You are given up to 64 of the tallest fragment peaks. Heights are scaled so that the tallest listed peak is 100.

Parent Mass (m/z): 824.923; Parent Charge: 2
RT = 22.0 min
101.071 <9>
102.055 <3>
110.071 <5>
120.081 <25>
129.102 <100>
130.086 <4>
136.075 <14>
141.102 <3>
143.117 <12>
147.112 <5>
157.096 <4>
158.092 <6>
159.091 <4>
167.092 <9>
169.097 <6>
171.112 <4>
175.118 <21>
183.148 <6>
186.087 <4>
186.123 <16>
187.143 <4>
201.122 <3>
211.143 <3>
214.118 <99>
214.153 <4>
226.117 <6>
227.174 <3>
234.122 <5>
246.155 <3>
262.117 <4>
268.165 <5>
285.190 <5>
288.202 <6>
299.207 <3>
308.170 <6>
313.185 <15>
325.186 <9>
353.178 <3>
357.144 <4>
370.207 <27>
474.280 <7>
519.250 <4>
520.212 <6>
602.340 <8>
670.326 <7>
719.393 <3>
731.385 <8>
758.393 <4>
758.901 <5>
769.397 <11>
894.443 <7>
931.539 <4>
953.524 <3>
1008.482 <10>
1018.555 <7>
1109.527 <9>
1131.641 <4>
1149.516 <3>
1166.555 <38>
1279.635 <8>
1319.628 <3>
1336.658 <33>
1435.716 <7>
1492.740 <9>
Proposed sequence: (+57.02)-VGVGLGTNYEQWLR - probable
Mods: carbamidomethylation on the N-terminus | Theoretical neutral mass: 1647.8369 Da | Cleavages seen: 13 of 13 | Residues the ladder does not order: none
Assigned peaks: 175.12 -> y1, 288.20 -> y2, 474.28 -> y3, 602.34 -> y4, 731.39 -> y5, 894.44 -> y6, 1008.48 -> y7, 1109.53 -> y8, 1166.56 -> y9, 1279.64 -> y10, 1336.66 -> y11, 1435.72 -> y12, 1492.74 -> y13, 157.10 -> b1, 214.12 -> b2, 313.19 -> b3, 370.21 -> b4, 158.09 -> y1-NH3, 1319.63 -> y11-NH3, 129.10 -> a1, 186.12 -> a2, 285.19 -> a3, 143.12 -> internal GL-CO, 171.11 -> internal GL, 101.07 -> imm Q, 102.06 -> imm E, 136.08 -> imm Y, 159.09 -> imm W

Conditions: Digestion was done with trypsin. Acquisition details: instrument Q Exactive HF, fragmentation HCD.